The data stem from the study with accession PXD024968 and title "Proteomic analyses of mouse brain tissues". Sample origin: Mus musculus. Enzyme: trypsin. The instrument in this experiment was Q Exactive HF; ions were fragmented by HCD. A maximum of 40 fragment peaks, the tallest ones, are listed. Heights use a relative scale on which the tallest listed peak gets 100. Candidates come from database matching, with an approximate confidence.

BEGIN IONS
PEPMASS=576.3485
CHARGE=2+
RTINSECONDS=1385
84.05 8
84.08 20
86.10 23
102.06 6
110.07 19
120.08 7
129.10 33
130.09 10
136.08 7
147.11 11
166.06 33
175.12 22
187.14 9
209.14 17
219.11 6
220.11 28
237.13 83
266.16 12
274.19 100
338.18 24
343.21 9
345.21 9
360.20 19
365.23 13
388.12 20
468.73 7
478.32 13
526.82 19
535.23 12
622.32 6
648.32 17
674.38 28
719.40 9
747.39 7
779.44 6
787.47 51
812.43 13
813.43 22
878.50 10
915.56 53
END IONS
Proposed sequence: VHKLTIADVR
Chance of being right: 0.99
Formula: C51H90N16O14; Theoretical neutral mass: 1150.6822 Da; Backbone bonds with an ion: 6 of 9; Protein's organism: Mus musculus; Measured neutral mass: 1150.682 Da; Stretches of unproven order: T5-D8
Ion assignments: [(175.12, "y_1"), (274.19, "y_2"), (674.38, "y_6"), (787.47, "y_7"), (915.56, "y_8"), (526.82, "y_9++"), (237.13, "b_2"), (365.23, "b_3"), (478.32, "b_4"), (878.50, "b_8"), (209.14, "a_2"), (266.16, "int(HK)"), (84.08, "imm(K-NH3)"), (86.10, "imm(L/I)"), (110.07, "imm(H)")]